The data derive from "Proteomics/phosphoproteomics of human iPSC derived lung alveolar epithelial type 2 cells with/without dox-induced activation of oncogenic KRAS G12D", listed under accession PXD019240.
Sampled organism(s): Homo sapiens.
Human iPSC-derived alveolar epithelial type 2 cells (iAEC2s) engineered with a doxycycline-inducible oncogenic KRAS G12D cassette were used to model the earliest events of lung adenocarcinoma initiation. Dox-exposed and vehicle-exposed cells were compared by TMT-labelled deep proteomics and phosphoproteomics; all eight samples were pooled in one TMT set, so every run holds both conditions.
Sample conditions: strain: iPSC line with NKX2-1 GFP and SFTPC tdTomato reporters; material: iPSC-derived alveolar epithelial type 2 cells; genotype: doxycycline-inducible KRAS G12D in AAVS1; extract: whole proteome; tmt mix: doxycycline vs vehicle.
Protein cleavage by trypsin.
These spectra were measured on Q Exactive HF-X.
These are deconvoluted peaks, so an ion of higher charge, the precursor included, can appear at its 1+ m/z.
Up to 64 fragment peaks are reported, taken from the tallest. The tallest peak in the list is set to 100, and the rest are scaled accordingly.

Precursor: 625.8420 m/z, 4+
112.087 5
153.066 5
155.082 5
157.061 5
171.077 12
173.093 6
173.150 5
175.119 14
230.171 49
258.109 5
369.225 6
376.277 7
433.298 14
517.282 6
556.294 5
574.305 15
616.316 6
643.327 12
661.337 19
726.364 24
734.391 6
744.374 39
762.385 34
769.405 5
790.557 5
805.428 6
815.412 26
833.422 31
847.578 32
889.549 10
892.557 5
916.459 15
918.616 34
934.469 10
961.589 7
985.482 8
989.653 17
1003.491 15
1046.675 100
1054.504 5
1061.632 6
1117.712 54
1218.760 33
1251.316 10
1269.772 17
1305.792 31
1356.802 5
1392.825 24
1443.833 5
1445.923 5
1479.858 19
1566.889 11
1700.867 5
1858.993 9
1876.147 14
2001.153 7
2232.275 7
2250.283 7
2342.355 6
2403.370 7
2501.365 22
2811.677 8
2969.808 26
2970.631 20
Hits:
#1 (+229.16)-EGTGSTATSSSSTAGAAGK(+229.16)GK(+229.16), high, 99%
PTMs: a TMT 6/10/11-plex tag on the N-terminus, a TMT 6/10/11-plex tag on K19 and a TMT 6/10/11-plex tag on K21 | Formula: C94[13C]12H181N26[15N]3O39 | Mass error: +0.2 ppm | Bond coverage: 18 of 20 | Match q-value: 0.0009 | Protein: Eukaryotic translation initiation factor 3 subunit H (EIF3H, O15372) | Organism: Homo sapiens | Neutral mass: 2499.339 Da | Residues whose order the peaks leave open: E1-T3
Peak identities: [(376.277, "y1"), (433.298, "y2"), (790.557, "y3"), (847.578, "y4"), (918.616, "y5"), (989.653, "y6"), (1046.675, "y7"), (1117.712, "y8"), (1218.760, "y9"), (1305.792, "y10"), (1392.825, "y11"), (1479.858, "y12"), (1566.889, "y13"), (517.282, "b3"), (574.305, "b4"), (661.337, "b5"), (762.385, "b6"), (833.422, "b7"), (934.469, "b8"), (556.294, "b4-H2O"), (643.327, "b5-H2O"), (744.374, "b6-H2O"), (815.412, "b7-H2O"), (916.459, "b8-H2O"), (1003.491, "b9-H2O"), (734.391, "a6"), (805.428, "a7"), (155.082, "internal TA-H2O"), (173.093, "internal TA"), (230.171, "tag ion")]